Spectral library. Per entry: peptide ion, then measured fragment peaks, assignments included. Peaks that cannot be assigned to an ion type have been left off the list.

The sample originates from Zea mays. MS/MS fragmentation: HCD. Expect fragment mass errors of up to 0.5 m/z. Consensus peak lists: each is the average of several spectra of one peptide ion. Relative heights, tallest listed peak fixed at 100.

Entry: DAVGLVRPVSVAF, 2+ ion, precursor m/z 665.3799
1044.71/100 [y10],166.10/73 [y1],187.09/60 [b2],
874.66/55 [y8],994.64/45 [b10],1093.74/43 [b11],
237.17/41 [y2],159.10/38 [a2],1045.69/34 [y10 isotope],
711.51/30 [b7],1164.74/28 [b12],907.64/27 [b9],
775.55/27 [y7],976.68/25 [b10-H2O],286.20/23 [b3],
808.63/20 [b8],343.22/20 [b4],1094.72/19 [b11 isotope],
987.67/18 [y9],995.65/16 [b10 isotope],875.61/16 [y8 isotope],
456.32/15 [b5],790.56/15 [b8-H2O],1136.74/15 [a12],
1165.77/11 [b12 isotope],258.14/10 [a3],428.30/9 [a5],
169.22/9 [b2-H2O],776.48/8 [y7 isotope],454.36/7 [b9^2]
Estimated confidence: high, 99%

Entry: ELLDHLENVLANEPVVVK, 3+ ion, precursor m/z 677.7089
855.61/100 [y8],964.57/81 [b8],1063.64/77 [b9],
541.48/67 [y5],784.56/63 [y7],946.57/44 [b8-H2O],
968.66/35 [y9],856.59/34 [y8 isotope],965.57/33 [b8 isotope],
1045.62/33 [b9-H2O],1064.63/30 [b9 isotope],832.49/21 [b7-H2O],
850.55/20 [b7],1046.60/20 [b9-H2O isotope],785.57/18 [y7 isotope],
721.51/17 [b6],345.35/17 [y3],215.22/16 [a2],
542.46/16 [y5 isotope],590.39/15 [b5-H2O],969.66/14 [y9 isotope],
608.43/14 [b5],670.50/13 [y6],246.27/13 [y2],
703.51/13 [b6-H2O or y13-H2O^2],838.57/13 [y15^2 or y8-NH3],147.18/12 [y1],
652.52/12 [y6-H2O],851.57/11 [b7 isotope],532.50/11 [b9^2],
833.50/9 [b7-H2O isotope],767.51/8 [y7-NH3],226.17/7 [b2-NH3],
693.49/7 [a6],936.57/7 [a8]
Estimated confidence: high, 99%